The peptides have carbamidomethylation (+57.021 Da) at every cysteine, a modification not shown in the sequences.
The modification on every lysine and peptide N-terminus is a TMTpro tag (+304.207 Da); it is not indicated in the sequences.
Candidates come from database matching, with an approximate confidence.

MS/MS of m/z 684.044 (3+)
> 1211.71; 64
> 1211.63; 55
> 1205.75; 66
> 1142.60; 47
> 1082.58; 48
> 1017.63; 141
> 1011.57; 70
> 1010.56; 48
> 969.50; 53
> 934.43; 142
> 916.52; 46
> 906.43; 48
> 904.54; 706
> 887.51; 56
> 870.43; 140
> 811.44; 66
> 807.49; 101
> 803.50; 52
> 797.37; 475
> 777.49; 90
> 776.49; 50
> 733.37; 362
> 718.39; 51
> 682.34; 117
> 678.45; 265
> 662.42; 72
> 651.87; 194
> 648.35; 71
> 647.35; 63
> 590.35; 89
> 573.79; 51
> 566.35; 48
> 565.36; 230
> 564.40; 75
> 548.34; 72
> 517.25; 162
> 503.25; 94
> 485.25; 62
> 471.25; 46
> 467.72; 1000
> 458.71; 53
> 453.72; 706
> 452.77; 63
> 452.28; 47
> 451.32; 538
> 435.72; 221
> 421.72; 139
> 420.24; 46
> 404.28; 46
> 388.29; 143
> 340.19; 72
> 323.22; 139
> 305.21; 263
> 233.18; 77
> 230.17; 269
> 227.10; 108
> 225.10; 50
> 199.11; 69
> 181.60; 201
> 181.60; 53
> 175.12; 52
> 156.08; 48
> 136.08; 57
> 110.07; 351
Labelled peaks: 451.32 -> y1, 565.36 -> y2, 678.45 -> y3, 807.49 -> y4, 904.54 -> y5, 452.77 -> y5^2, 1017.63 -> y6, 682.34 -> b3, 797.37 -> b4, 934.43 -> b5, 467.72 -> b5^2, 517.25 -> b6^2, 573.79 -> b7^2, 548.34 -> y2-NH3, 887.51 -> y5-NH3, 733.37 -> b4-CH4SO, 870.43 -> b5-CH4SO, 458.71 -> b5-H2O^2, 969.50 -> b6-CH4SO, 1082.58 -> b7-CH4SO, 906.43 -> a5, 199.11 -> int. PE-CO, 227.10 -> int. PE, 340.19 -> int. LPE, 110.07 -> imm. H, 305.21 -> cleaved tag
Proposed sequence: M(+15.99)TEDHVLPELNK [0.99]
Elemental formula: C77[13C]14H150N18[15N]4O28S | Bonds covered: 9 of 11 | Protein match: Anaphase-promoting complex subunit 4 (Anapc4, Q91W96) | Protein positions: 428-439

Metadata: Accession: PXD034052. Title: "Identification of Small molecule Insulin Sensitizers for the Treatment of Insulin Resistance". The specimen is from Mus musculus. Reduction, alkylation, SP3 cleanup, trypsin/Lys-C digestion, TMTpro-16plex labelling, pooling, basic pH reverse-phase fractionation (24 fractions, 12 analysed), stage-tip desalting, LC-MS/MS on Orbitrap Eclipse. The sample: multiplex: pooled TMTpro-16plex channels of mixed experimental conditions. Enzymatic digestion was performed using trypsin. Acquisition details: instrument Orbitrap Eclipse, fragmentation HCD.